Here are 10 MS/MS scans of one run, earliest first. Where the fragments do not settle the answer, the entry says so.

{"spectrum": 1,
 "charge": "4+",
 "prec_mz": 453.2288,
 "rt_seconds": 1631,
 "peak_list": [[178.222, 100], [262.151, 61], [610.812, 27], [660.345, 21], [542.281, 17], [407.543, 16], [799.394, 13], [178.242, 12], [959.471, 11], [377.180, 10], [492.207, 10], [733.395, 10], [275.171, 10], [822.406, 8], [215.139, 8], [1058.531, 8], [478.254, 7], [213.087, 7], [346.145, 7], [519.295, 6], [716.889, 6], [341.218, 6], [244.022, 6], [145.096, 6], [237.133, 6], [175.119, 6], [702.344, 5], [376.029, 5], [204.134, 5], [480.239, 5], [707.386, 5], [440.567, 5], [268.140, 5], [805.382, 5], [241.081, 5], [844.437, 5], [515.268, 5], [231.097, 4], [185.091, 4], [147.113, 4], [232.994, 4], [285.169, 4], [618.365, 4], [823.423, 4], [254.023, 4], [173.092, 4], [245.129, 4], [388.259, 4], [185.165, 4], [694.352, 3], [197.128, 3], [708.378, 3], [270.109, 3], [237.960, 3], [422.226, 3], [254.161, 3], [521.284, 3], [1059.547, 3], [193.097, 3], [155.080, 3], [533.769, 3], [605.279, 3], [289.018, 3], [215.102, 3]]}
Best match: M(ox)TEIVHQRPPIDDSR
Match probability: 0.99
Alternative assignments: none in contention
Calculated mass: 1808.8839 Da; Precursor error: +1.2 ppm
Fragment annotation: 175.119 y1, 185.091 b2-CH4SO, 213.087 int TE-H2O, 231.097 int TE, 237.133 int VH, 245.129 y2-NH3, 254.161 int RP, 262.151 y2, 285.169 int QR, 377.180 y3, 407.543 y10+++, 422.226 int HQR, 440.567 y11+++, 478.254 y8++, 492.207 y4, 533.769 y9-NH3++, 542.281 y9++, 610.812 y10++, 660.345 y11++, 702.344 y6, 708.378 y12-NH3++, 716.889 y12++, 799.394 y7, 823.423 y14-NH3++

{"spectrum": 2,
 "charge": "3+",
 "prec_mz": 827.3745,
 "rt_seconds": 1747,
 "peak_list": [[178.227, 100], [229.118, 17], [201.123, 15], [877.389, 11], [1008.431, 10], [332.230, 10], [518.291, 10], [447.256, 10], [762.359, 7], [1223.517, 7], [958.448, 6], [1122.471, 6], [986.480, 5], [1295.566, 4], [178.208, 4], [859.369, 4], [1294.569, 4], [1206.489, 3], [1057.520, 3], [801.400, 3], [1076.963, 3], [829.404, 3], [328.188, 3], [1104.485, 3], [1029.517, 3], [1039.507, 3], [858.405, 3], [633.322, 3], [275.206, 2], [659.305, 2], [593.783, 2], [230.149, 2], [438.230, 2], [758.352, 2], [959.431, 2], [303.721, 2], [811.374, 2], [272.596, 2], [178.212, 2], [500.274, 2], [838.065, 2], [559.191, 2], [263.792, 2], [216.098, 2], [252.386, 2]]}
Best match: VEVTKDEGQAEATNMDEDADGKK
Match probability: 0.99
Alternative assignments: none in contention
Calculated mass: 2479.1020 Da; Precursor error: -0.1 ppm
Fragment annotation: 201.123 a2, 216.098 int TN, 229.118 b2, 230.149 int TK, 275.206 y2, 328.188 b3, 332.230 y3, 447.256 y4, 500.274 y5-H2O, 518.291 y5, 593.783 b11++, 633.322 y6, 762.359 y7, 801.400 b7, 858.405 b8, 859.369 y8-H2O, 877.389 y8, 986.480 b9, 1008.431 y9, 1029.517 a10, 1039.507 b10-H2O, 1057.520 b10, 1076.963 y20++, 1122.471 y10, 1206.489 y11-NH3, 1223.517 y11, 1294.569 y12, 1295.566 y12 iso1

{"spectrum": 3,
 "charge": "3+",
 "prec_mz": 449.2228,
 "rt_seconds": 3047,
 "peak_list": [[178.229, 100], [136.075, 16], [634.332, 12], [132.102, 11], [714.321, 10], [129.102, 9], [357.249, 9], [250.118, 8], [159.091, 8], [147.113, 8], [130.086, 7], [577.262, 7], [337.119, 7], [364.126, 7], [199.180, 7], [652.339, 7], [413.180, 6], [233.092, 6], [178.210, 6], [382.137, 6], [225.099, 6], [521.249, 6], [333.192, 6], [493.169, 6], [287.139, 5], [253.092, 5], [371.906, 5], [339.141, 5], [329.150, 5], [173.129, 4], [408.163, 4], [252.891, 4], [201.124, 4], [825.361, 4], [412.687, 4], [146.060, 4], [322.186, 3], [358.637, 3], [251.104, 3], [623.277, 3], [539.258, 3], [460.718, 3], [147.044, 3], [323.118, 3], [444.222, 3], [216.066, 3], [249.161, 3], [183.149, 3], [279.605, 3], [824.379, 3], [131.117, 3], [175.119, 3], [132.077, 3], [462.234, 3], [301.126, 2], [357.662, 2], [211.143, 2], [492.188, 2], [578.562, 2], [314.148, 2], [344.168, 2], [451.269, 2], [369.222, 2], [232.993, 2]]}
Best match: NYILQHDEWK
Match probability: 0.90
Alternative assignments: none in contention
Calculated mass: 1344.6463 Da; Precursor error: +0.2 ppm
Fragment annotation: 129.102 y1-H2O, 130.086 y1-NH3, 136.075 immonium Y, 147.113 y1, 159.091 immonium W, 250.118 a2, 333.192 y2, 357.662 y5++, 364.126 int HDE-H2O, 382.137 int HDE, 412.687 y6-H2O++, 413.180 y6-NH3++, 444.222 y3-H2O, 462.234 y3, 577.262 y4, 714.321 y5

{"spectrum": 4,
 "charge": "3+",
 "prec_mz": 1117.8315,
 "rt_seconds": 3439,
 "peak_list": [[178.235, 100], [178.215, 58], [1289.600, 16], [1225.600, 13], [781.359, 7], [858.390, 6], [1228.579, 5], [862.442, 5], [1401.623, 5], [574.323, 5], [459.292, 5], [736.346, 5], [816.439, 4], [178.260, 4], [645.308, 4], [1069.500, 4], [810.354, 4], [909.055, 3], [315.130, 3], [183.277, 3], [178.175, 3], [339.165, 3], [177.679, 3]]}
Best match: ENAGGKETQELAKDEDM(ox)AEPDNM(ox)EIDAQIK
Match probability: 0.90
Alternative assignments: none in contention
Calculated mass: 3350.4766 Da; Precursor error: -1.2 ppm
Fragment annotation: 315.130 b3, 459.292 y4, 574.323 y5, 645.308 y11++, 736.346 b14++, 810.354 y14-NH3++, 816.439 y7, 858.390 b16++, 1225.600 y11-CH4SO, 1228.579 b12, 1289.600 y11, 1401.623 y12-NH3

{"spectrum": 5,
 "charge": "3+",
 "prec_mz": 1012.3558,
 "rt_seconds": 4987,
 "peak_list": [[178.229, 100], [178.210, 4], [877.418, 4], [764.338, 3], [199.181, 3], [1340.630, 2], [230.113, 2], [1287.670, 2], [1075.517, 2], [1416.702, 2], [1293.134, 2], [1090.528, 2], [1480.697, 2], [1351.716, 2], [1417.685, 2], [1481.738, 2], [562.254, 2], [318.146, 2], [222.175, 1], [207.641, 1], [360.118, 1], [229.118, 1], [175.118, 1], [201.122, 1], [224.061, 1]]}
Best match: unknown

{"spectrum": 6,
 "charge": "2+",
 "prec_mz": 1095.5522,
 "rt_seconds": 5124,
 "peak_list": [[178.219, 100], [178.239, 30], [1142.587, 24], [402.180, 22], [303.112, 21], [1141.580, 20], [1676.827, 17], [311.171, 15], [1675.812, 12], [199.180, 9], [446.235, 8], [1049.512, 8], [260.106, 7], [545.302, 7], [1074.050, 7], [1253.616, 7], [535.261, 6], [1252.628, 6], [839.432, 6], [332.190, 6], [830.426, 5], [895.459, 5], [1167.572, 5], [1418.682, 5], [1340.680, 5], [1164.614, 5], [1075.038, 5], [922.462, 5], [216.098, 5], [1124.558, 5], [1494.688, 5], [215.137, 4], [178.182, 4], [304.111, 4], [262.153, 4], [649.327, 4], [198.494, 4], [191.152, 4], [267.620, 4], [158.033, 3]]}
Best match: unassigned

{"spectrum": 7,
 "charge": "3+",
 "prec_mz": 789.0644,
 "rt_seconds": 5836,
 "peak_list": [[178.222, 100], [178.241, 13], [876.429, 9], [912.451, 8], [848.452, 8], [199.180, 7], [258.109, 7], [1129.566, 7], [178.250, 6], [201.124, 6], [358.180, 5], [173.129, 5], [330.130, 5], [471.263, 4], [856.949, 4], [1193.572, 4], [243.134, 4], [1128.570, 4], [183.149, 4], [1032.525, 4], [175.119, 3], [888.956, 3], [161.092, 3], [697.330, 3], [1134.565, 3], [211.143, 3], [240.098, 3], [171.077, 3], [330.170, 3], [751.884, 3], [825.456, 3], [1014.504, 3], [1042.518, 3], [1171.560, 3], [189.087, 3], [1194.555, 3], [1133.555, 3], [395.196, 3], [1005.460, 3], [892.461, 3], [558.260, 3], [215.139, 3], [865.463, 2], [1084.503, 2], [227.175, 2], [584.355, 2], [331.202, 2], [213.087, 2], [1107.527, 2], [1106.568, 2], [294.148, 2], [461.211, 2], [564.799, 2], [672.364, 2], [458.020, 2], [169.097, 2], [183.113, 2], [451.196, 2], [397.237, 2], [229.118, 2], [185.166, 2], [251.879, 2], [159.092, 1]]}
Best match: TSSLEAPIM(ox)LLSGHPSAVYTM(ox)K
Match probability: 0.90
Alternative assignments: none in contention
Calculated mass: 2364.1705 Da; Precursor error: +0.4 ppm
Fragment annotation: 161.092 a2, 171.077 b2-H2O, 189.087 b2, 258.109 b3-H2O, 294.148 y2, 395.196 y3, 558.260 y4, 848.452 y8-CH4SO, 888.956 y16++, 912.451 y8, 1129.566 y11-CH4SO, 1193.572 y11

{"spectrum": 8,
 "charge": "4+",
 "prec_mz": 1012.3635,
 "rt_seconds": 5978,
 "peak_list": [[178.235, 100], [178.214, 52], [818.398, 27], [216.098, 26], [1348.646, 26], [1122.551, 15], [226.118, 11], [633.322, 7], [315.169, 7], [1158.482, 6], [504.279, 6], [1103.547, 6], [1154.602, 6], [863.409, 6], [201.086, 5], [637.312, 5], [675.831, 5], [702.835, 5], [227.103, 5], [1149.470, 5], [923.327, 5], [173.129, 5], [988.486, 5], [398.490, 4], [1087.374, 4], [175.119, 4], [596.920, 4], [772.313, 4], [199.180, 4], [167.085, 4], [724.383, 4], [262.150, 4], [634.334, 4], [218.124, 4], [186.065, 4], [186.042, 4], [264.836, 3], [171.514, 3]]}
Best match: no confident match

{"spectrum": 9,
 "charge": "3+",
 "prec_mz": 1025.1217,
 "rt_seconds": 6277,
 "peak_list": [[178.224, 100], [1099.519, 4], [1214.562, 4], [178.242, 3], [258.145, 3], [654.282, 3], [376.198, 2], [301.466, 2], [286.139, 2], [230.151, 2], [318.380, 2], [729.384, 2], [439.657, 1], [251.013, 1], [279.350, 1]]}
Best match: SGILGENNNM(ox)VTMHDVMDAQFVYDNSR
Match probability: 0.20
Alternative assignments: SGILGENNNMVTM(ox)HDVMDAQFVYDNSR (0.20); SGILGENNNMVTMHDVM(ox)DAQFVYDNSR (0.20)
The fragments leave the site open.
Fragment annotation, taking the likeliest candidate: 230.151 a3, 258.145 b3, 376.198 y3, 654.282 y5, 1099.519 y9, 1214.562 y10

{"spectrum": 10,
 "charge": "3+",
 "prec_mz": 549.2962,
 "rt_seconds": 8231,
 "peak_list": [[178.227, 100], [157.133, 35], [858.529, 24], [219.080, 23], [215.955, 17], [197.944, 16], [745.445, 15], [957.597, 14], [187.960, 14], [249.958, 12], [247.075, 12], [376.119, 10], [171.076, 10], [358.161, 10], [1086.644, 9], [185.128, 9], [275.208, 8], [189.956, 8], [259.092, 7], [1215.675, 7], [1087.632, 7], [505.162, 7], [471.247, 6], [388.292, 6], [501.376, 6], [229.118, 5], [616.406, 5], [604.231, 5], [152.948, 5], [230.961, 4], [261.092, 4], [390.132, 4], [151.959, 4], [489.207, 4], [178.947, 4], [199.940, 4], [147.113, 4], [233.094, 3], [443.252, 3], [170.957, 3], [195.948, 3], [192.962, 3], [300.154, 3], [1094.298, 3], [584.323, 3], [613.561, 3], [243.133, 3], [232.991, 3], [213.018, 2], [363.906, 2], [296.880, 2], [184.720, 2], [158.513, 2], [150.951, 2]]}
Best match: ALDMEEVIEDIIKK
Match probability: 0.99
Alternative assignments: none in contention
Calculated mass: 1644.8644 Da; Precursor error: +1.4 ppm
Fragment annotation: 147.113 y1, 157.133 a2, 185.128 b2, 275.208 y2, 300.154 b3, 358.161 int EEV, 376.119 int DME, 388.292 y3, 390.132 int MEE, 471.247 int EEVI, 501.376 y4, 505.162 int DMEE, 616.406 y5, 745.445 y6, 858.529 y7, 957.597 y8, 1086.644 y9, 1215.675 y10

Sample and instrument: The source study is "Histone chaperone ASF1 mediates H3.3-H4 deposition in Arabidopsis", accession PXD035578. This sample is of Arabidopsis thaliana origin. The study asks whether the Arabidopsis histone chaperone ASF1 works with the HIRA (H3.3) or CAF-1 (H3.1) deposition pathway. Immunoprecipitation-mass spectrometry of tagged ASF1A and ASF1B from inflorescences identified interacting proteins, alongside genetic, chromatin and transcriptomic analyses of asf1 mutants. The sample: strain: Col-0; method: IP-MS, 140 min gradient, Orbitrap. Digested with trypsin. These are HCD spectra.